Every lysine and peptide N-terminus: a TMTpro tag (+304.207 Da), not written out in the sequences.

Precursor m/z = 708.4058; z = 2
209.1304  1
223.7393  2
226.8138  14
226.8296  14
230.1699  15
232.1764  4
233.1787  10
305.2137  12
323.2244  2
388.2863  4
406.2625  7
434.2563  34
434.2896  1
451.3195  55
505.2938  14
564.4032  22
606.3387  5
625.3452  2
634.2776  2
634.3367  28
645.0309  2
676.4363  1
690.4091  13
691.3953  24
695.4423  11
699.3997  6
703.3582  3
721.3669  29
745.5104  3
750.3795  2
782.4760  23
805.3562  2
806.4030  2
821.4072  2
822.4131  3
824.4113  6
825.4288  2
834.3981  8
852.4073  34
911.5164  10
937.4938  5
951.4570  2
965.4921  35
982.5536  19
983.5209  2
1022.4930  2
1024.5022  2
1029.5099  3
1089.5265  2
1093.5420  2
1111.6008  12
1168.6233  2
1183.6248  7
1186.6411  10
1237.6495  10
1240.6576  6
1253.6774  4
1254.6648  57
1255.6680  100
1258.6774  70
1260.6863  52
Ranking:
#1 EAESMLK, secure
PTMs: only the fixed ones
Calculated monoisotopic mass: 1414.7987 Da
Mass error: -1.2 ppm
Intensity explained: 44%
Bond coverage: 6 of 6
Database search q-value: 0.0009
Protein: Succinate-semialdehyde dehydrogenase (NADP+) (gabD, Q6MLS9)
Residues: 98-104
Species: Bdellovibrio bacteriovorus
Neutral mass: 1414.797 Da
Fragment annotation:
305.2137  cleaved tag
406.2625  a1
434.2563  b1
434.2896  y1-NH3
451.3195  y1
505.2938  b2
564.4032  y2
606.3387  a3
634.3367  b3
695.4423  y3
699.3997  parent-H2O²⁺
703.3582  b4-H2O
721.3669  b4
782.4760  y4
824.4113  a5
834.3981  b5-H2O
852.4073  b5
911.5164  y5
937.4938  a6
965.4921  b6
982.5536  y6

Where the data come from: The sample is from Bdellovibrio bacteriovorus HD100. Enzymatic digestion was performed using trypsin. Which instrument? Orbitrap Fusion Lumos.